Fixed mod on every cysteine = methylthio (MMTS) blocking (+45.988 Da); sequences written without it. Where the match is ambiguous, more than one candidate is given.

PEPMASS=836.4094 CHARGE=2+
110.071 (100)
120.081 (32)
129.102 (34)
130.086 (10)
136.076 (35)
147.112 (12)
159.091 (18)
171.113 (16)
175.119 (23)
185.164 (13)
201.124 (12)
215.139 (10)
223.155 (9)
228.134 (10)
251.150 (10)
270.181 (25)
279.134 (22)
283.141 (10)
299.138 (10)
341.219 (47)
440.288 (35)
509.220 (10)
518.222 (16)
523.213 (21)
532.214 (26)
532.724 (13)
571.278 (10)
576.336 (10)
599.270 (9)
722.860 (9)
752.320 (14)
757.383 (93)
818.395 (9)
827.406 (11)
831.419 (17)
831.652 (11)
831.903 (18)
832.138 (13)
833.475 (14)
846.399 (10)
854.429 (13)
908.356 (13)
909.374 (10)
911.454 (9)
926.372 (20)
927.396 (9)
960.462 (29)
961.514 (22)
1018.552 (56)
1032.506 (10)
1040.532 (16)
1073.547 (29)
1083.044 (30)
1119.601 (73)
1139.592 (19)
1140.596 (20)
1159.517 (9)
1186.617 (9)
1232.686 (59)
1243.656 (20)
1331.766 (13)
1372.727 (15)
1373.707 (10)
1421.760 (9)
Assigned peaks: 960.462 y8, 1073.547 y9, 175.119 y1, 1243.656 y11, 831.419 y7, 827.406 parent-H2O^2, 599.270 b6
Top hit: SPDEGLIEDLALEDR
Reliability: very likely, 90%
Not ruled out: nothing close
PTMs: none | Chemical formula: C70H114N18O29 | Theoretical neutral mass: 1670.7999 Da | Precursor mass error: +2.6 ppm | Intensity explained: 10% | Bonds covered: 5 of 14 | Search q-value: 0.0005 | Protein's organism: Rattus norvegicus | Observed mass: 1670.804 Da
Likely interfering peptide: GLVAVITGGASGLGLSTAK (2+), giving 147.112 y1, 171.113 b2, 270.181 b3, 341.219 b4, 440.288 b5, 576.336 y6, 833.475 y9, 1018.552 y12, 1119.601 y13, 1232.686 y14

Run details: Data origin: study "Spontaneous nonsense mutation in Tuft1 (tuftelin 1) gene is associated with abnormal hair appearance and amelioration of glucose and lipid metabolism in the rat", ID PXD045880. The sample is from Rattus norvegicus. Experimental condition: strain: BXH6 recombinant inbred; material: liver; genotype: Tuft1 nonsense mutant. The digestion used trypsin. Which instrument and fragmentation? Orbitrap Exploris 480 and HCD.